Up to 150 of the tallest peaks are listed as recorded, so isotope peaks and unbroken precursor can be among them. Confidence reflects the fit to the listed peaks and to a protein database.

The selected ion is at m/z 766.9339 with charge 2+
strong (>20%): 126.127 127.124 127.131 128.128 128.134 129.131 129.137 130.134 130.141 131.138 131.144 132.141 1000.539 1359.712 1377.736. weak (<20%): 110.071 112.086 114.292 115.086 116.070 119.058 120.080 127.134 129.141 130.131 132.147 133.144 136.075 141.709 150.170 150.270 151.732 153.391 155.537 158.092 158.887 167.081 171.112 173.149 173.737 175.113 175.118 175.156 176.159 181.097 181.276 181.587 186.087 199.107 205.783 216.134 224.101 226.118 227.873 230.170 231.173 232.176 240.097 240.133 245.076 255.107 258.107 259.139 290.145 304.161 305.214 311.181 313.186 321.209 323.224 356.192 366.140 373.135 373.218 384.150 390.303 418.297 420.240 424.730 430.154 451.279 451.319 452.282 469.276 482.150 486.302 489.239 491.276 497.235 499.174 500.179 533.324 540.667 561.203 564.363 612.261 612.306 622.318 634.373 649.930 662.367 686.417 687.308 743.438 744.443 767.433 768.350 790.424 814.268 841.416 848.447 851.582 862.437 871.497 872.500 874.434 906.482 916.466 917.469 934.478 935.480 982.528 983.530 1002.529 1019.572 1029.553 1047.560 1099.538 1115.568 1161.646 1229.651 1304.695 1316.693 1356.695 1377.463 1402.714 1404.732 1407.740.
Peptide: [TMTpro]-LDEQGSIIPTR (prob. 0.99)
Mods: a TMTpro tag on the N-terminus
Formula: C60[13C]7H114N16[15N]2O22
Precursor mass error: +0.1 ppm
Share of listed intensity explained: 68%
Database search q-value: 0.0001
Protein: Anaphase-promoting complex subunit 4 (Anapc4, Q91W96)
Position in protein: 693-703
Measured neutral mass: 1531.853 Da
Ions assigned: 112.086: immonium R-NH3; 126.127: reporter ion; 127.124: reporter ion; 127.131: reporter ion; 127.134: reporter ion; 128.128: reporter ion; 128.134: reporter ion; 129.131: reporter ion; 129.137: reporter ion; 129.141: reporter ion; 130.131: reporter ion; 130.134: reporter ion; 130.141: reporter ion; 131.138: reporter ion; 131.144: reporter ion; 132.141: reporter ion; 132.147: reporter ion; 133.144: reporter ion; 158.092: y1-NH3; 175.118: y1; 259.139: y2-NH3; 305.214: cleaved tag; 356.192: y3-NH3; 373.135: int DEQ; 373.218: y3; 390.303: a1; 418.297: b1; 430.154: int DEQG; 469.276: y4-NH3; 486.302: y4; 533.324: b2; 634.373: a3; 662.367: b3; 686.417: y6; 743.438: y7; 790.424: b4; 871.497: y8; 906.482: a6; 916.466: b6-H2O; 917.469: b6-H2O M+1; 934.478: b6; 982.528: y9-H2O; 1000.539: y9; 1019.572: a7; 1029.553: b7-H2O; 1047.560: b7; 1115.568: y10

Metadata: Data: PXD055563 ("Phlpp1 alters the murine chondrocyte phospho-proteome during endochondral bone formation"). The origin of the sample is Mus musculus. Recorded for this sample: material: chondrocytes; extract: total protein (unenriched); fraction: 11. For digestion, trypsin was used. Mass spectrometer: Orbitrap Fusion Lumos.